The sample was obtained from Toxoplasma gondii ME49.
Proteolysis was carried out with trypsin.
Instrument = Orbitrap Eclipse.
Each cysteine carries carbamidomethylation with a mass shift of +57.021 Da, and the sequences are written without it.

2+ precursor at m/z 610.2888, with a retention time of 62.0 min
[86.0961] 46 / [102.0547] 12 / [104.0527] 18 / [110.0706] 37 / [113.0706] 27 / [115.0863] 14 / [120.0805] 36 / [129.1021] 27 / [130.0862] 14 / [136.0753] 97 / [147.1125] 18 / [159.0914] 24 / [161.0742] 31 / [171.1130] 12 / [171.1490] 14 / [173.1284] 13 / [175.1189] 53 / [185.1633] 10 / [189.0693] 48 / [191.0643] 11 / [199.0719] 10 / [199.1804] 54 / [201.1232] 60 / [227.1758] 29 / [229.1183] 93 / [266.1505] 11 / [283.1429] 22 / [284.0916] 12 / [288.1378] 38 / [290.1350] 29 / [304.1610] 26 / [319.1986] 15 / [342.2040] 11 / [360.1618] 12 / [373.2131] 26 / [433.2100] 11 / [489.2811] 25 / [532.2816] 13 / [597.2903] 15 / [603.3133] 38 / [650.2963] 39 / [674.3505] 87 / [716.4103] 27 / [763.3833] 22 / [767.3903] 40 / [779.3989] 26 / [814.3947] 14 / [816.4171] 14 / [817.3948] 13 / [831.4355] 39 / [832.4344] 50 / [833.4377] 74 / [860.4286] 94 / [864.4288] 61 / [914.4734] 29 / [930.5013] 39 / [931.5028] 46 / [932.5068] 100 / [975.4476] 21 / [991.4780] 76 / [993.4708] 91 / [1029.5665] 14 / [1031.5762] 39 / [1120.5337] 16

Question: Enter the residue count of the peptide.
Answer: Residues: 10.

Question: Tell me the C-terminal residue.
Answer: It is arginine (R).

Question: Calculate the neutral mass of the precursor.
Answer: (m/z − 1.00728) × 2 = 1218.563 Da.

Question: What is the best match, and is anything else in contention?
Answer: VEMWAAVEER (90%)

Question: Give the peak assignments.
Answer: y1 175.1189 | y2 304.1610 | y3 433.2100 | y4 532.2816 | y5 603.3133 | y6 674.3505 | y7 860.4286 | y8 991.4780 | y9 1120.5337 | b2 229.1183 | b3 360.1618 | a2 201.1232 | immonium E 102.0547 | immonium M 104.0527 | immonium W 159.0914

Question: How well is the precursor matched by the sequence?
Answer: Calculation gives m/z 610.2924, hence an error of -5.9 ppm.

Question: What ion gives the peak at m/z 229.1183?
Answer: At m/z 229.1183 the ion is b2, which denotes the first 2 residues (VE), charge 1+.

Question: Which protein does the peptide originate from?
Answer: PLU-1 family protein (TGME49_253750, S8F7G4), residues 2104 to 2113.